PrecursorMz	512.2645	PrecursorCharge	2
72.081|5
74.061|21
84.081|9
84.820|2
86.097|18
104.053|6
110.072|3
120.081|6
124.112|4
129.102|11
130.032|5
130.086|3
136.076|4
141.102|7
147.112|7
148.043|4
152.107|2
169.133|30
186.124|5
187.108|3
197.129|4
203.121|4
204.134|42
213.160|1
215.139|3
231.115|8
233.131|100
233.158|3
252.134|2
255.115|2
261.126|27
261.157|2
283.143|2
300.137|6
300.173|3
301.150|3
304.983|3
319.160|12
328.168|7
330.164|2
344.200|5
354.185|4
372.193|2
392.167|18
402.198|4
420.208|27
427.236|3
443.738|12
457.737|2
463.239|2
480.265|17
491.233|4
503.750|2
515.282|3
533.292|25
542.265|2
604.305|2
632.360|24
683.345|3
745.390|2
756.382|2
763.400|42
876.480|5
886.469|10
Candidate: M(ox)IMVITDGK
P(correct): 99%
Chemical formula: C43H78N10O14S2; Mass error: +0.4 ppm; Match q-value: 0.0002; Measured neutral mass: 1022.514 Da
Peak annotations: 147.112 y1, 204.134 y2, 319.160 y3, 420.208 y4, 533.292 y5, 632.360 y6, 763.400 y7, 876.480 y8, 261.126 b2, 392.167 b3, 491.233 b4, 129.102 y1-H2O, 130.086 y1-NH3, 186.124 y2-H2O, 187.108 y2-NH3, 301.150 y3-H2O, 402.198 y4-H2O, 515.282 y5-H2O, 745.390 y7-H2O, 197.129 b2-CH4SO, 328.168 b3-CH4SO, 427.236 b4-CH4SO, 233.131 a2, 463.239 a4, 480.265 precursor-CH4SO 2+, 503.750 precursor-NH3 2+, 203.121 int MV-CO, 213.160 int VI, 215.139 int IT, 231.115 int MV, 330.164 int ITD, 344.200 int IMV, 72.081 V immonium, 74.061 T immonium, 84.081 K-NH3 immonium, 86.097 L/I immonium, 104.053 M immonium

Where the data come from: The digestion used trypsin. Run on Q Exactive HF-X, fragmented with HCD.